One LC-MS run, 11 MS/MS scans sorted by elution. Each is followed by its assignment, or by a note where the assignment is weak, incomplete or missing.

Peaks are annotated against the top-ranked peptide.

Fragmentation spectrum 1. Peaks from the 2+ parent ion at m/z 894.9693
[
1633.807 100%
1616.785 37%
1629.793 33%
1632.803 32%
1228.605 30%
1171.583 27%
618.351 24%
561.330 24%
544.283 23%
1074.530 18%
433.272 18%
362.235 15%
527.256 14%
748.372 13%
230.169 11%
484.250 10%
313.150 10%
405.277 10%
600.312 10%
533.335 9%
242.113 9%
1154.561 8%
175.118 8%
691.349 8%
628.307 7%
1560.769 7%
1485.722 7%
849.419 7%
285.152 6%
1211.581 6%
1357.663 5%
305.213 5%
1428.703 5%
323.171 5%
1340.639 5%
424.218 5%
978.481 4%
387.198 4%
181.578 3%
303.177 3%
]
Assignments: 175.118 y1 +R; 303.177 y3 +AG; 544.283 y6 +P[+15.9949]GA; 691.349 y7 +F; 748.372 y8 +G; 849.419 y9 +T; 1074.530 y12 +PGA; 1171.583 y13 +P; 1228.605 y14 +G; 362.235 b1 +[+304.2071]-G; 433.272 b2 +A; 561.330 b3 +Q; 618.351 b4 +G; 527.256 y6-NH3; 1154.561 y13-NH3; 1211.581 y14-NH3; 405.277 a2; 533.335 a3; 242.113 int(P[+15.9949]GA); 313.150 int(P[+15.9949]GAA); 323.171 int(PPGA); 424.218 int(PPGAT); 305.213 tag ion
First choice: [+304.2071]-GAQGPPGATGFP[+15.9949]GAAGR 0.70

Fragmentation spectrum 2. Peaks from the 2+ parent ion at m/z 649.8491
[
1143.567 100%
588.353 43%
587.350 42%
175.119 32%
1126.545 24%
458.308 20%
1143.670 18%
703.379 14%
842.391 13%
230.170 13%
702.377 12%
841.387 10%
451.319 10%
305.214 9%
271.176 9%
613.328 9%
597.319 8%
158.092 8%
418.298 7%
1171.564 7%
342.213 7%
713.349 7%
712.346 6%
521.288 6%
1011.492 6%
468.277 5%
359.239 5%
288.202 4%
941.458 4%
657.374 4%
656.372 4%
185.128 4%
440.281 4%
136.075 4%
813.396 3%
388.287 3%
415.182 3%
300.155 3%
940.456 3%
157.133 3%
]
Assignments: 175.119 y1 +R; 288.202 y2 +L; 359.239 y3 +A; 458.308 y4 +V; 587.350 y5 +E; 702.377 y6 +N[+0.9840]; 468.277 b1 +[+304.2071]-Y; 597.319 b2 +E; 712.346 b3 +N[+0.9840]; 841.387 b4 +E; 940.456 b5 +V; 1011.492 b6 +A; 158.092 y1-NH3; 271.176 y2-NH3; 342.213 y3-NH3; 440.281 a1; 813.396 a4; 300.155 int(EVA); 415.182 int(N[+0.9840]EVA); 136.075 Y immonium; 305.214 tag ion
First choice: [+304.2071]-YEN[+0.9840]EVALR 0.99

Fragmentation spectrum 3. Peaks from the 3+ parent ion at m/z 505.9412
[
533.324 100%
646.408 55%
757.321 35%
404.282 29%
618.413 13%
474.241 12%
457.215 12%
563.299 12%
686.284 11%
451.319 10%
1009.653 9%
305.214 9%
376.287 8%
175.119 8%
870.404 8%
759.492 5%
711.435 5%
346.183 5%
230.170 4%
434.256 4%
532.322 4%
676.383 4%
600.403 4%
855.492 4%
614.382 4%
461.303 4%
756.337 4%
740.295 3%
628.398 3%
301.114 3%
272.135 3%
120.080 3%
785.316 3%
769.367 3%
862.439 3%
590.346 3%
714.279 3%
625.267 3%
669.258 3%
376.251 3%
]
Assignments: 175.119 y1 +R; 346.183 y3 +GN; 474.241 y4 +Q; 686.284 y6 +N[-17.0265]D; 757.321 y7 +A; 870.404 y8 +I; 404.282 b1 +[+304.2071]-V; 533.324 b2 +E; 646.408 b3 +I; 759.492 b4 +I; 272.135 y2-NH3; 457.215 y4-NH3; 669.258 y6-NH3; 740.295 y7-NH3; 628.398 b3-H2O; 376.287 a1; 618.413 a3; 301.114 int(DQG); 305.214 tag ion
First choice: [+304.2071]-VEIIAN[-17.0265]DQGNR 0.70

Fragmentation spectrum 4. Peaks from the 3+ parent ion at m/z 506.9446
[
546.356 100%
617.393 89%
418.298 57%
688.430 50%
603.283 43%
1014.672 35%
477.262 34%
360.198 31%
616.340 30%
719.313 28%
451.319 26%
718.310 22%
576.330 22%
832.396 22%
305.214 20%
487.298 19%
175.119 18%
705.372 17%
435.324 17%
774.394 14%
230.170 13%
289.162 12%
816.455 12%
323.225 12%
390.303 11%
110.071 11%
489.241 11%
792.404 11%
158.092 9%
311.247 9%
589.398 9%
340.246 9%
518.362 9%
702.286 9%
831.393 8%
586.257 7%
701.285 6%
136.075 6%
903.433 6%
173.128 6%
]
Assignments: 175.119 y1 +R; 289.162 y3 +GG; 360.198 y4 +A; 489.241 y5 +E; 603.283 y6 +N; 718.310 y7 +D; 831.393 y8 +L; 418.298 b1 +[+304.2071]-L; 546.356 b2 +Q; 617.393 b3 +A; 688.430 b4 +A; 158.092 y1-NH3; 586.257 y6-NH3; 701.285 y7-NH3; 390.303 a1; 518.362 a2; 589.398 a3; 305.214 tag ion
First choice: [+304.2071]-LQAALDNEAGGR 0.99

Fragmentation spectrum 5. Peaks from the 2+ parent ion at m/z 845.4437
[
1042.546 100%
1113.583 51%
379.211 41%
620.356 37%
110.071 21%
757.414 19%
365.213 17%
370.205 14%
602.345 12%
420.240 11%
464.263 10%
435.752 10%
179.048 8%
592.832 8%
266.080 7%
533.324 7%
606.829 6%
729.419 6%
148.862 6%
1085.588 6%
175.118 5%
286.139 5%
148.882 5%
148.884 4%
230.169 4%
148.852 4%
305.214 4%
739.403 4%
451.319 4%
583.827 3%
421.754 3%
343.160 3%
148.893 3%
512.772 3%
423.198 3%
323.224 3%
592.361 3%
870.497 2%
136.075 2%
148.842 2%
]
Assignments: 179.048 y1 +C[+57.0215]; 266.080 y2 +S; 420.240 b1 +[+304.2071]-D; 533.324 b2 +L; 620.356 b3 +S; 757.414 b4 +H; 870.497 b5 +I; 464.263 b6++ +G; 1042.546 b7 +D; 1113.583 b8 +A; 606.829 b9++ +V; 602.345 b3-H2O; 739.403 b4-H2O; 512.772 b7-H2O++; 592.361 a3; 729.419 a4; 1085.588 a8; 286.139 int(IGD); 343.160 int(GDAV); 423.198 int(HIGD); 110.071 H immonium; 305.214 tag ion
First choice: [+304.2071]-DLSHIGDAVVISC[+57.0215] 0.99

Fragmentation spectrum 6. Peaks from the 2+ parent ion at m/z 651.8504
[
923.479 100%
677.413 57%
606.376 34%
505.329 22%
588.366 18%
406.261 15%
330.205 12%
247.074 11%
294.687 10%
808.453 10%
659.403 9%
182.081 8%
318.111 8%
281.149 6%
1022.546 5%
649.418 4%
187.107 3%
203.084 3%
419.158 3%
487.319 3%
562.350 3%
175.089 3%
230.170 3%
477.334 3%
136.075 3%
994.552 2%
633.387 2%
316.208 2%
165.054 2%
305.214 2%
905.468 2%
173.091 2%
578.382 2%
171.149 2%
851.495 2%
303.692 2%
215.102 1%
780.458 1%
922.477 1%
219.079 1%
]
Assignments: 182.081 y1 +Y; 281.149 y2 +V; 406.261 b1 +[+304.2071]-T; 505.329 b2 +V; 606.376 b3 +T; 677.413 b4 +A; 808.453 b5 +M; 923.479 b6 +D; 1022.546 b7 +V; 487.319 b2-H2O; 588.366 b3-H2O; 659.403 b4-H2O; 905.468 b6-H2O; 477.334 a2; 578.382 a3; 649.418 a4; 780.458 a5; 994.552 a7; 173.091 int(TA); 175.089 int(AM-CO); 187.107 int(DV-CO); 203.084 int(AM); 215.102 int(DV); 219.079 int(MD-CO); 247.074 int(MD); 318.111 int(AMD); 419.158 int(TAMD); 136.075 Y immonium; 305.214 tag ion
First choice: [+304.2071]-TVTAMDVVY 0.99

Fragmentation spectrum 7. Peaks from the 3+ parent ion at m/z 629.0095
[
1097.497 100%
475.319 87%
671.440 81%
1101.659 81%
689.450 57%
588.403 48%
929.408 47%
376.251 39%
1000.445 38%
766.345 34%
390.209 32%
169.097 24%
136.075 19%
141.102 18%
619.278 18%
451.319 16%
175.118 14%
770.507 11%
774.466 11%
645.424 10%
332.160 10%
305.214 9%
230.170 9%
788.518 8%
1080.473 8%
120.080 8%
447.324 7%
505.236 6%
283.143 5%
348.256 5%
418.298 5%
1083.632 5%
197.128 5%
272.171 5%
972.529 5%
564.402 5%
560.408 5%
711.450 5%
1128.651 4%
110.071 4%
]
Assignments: 175.118 y1 +R; 390.209 y3 +SQ; 505.236 y4 +D; 619.278 y5 +N; 766.345 y6 +F; 929.408 y7 +Y; 1000.445 y8 +A; 1097.497 y9 +P; 376.251 b1 +[+304.2071]-A; 475.319 b2 +V; 588.403 b3 +I; 689.450 b4 +T; 788.518 b5 +V; 1080.473 y9-NH3; 671.440 b4-H2O; 770.507 b5-H2O; 1101.659 b8-H2O; 348.256 a1; 447.324 a2; 560.408 a3; 141.102 int(PA-CO); 169.097 int(PA); 197.128 int(VP); 332.160 int(PAY); 120.080 F immonium; 136.075 Y immonium; 305.214 tag ion
First choice: [+304.2071]-AVITVPAYFNDSQR 0.99

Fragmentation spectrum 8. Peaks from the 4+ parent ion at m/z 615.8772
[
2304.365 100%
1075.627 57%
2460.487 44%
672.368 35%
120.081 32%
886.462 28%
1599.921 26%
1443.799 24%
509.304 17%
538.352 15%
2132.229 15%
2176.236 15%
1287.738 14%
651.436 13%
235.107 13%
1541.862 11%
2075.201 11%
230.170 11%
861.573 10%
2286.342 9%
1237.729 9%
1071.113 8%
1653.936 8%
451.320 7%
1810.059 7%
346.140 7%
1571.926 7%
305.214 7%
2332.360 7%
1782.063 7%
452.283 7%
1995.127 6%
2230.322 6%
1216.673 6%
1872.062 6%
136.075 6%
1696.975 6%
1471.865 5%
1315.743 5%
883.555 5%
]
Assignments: 451.320 y1 +K[+304.2071]; 538.352 y2 +S; 651.436 y3 +I; 861.573 y5 +PI; 1471.865 b7; 1599.921 b8 +Q; 1696.975 b9 +P; 1810.059 b10 +I; 1571.926 a8; 1782.063 a10; 2460.487 p; 305.214 tag ion
First choice: [+304.2071]-K[+304.2071]ELEEIVQPIISK[+304.2071] + a sodium ion in place of a proton (+21.982 Da) (site open) 0.40

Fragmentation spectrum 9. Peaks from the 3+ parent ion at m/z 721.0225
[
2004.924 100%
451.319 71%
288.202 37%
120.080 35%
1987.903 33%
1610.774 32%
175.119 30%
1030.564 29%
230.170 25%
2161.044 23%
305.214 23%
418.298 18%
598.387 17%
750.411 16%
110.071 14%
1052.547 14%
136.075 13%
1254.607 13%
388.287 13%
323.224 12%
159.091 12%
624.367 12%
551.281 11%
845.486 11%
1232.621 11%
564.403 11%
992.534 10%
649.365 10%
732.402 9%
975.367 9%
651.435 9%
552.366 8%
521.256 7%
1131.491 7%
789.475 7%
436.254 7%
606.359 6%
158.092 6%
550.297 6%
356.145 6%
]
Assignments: 175.119 y1 +R; 288.202 y2 +L; 1030.564 y9; 1254.607 y11 +SD[+21.9819]; 1610.774 y15; 436.254 b1 +[+304.2071]-M; 551.281 b2 +D; 1131.491 b8; 158.092 y1-NH3; 2161.044 p; 159.091 W immonium; 305.214 tag ion
First choice: [+304.2071]-MDLAGDSDGWVSLAELR with a sodium ion in place of a proton (+21.982 Da); the site is not settled 0.40

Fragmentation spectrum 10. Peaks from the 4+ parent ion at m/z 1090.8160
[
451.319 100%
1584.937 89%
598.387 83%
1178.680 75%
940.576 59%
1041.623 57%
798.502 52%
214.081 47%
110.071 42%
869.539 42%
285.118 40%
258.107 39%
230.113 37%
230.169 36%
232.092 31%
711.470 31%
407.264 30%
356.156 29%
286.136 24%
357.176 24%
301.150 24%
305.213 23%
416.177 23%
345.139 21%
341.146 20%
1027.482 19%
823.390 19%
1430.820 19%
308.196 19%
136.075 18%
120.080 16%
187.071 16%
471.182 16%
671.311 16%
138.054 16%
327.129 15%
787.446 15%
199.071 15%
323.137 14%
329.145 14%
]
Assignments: 451.319 y1 +K[+304.2071]; 598.387 y2 +F; 711.470 y3 +L; 798.502 y4 +S; 869.539 y5 +A; 940.576 y6 +A; 1041.623 y7 +T; 1178.680 y8 +H; 1584.937 y12; 232.092 b3 +SGS; 214.081 b3-H2O; 285.118 b4-H2O; 356.156 b5-H2O; 471.182 b6-H2O; 187.071 int(AD); 230.113 int(TQ); 258.107 int(AAD); 301.150 int(TQA); 308.196 int(PPL); 327.129 int(DTQ-H2O); 341.146 int(NEP); 345.139 int(DTQ); 357.176 int(ELN); 407.264 int(PPLV); 416.177 int(ADTQ); 110.071 H immonium; 120.080 F immonium; 136.075 Y immonium; 305.213 tag ion
First choice: SGSAADTQAVADAVTYQLGFHSIELNEPPLVHTAASLFK[+304.2071] 0.90

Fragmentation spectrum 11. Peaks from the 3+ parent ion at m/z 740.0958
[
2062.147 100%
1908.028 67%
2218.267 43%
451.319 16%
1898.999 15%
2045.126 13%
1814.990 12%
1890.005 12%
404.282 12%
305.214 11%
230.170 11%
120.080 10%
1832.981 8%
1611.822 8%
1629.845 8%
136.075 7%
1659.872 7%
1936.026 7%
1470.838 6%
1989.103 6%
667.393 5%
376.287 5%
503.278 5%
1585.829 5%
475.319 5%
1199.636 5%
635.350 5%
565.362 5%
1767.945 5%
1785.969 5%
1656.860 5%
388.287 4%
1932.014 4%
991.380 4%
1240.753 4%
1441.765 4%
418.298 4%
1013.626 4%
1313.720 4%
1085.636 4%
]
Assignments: no assignments
First choice: not identified

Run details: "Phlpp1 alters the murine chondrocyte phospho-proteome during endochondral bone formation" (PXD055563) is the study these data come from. The sample comes from Mus musculus. The sample: material: chondrocytes; extract: total protein (unenriched); fraction: 11. The peptides come from proteins digested with trypsin. Note that the instrument was Orbitrap Fusion Lumos.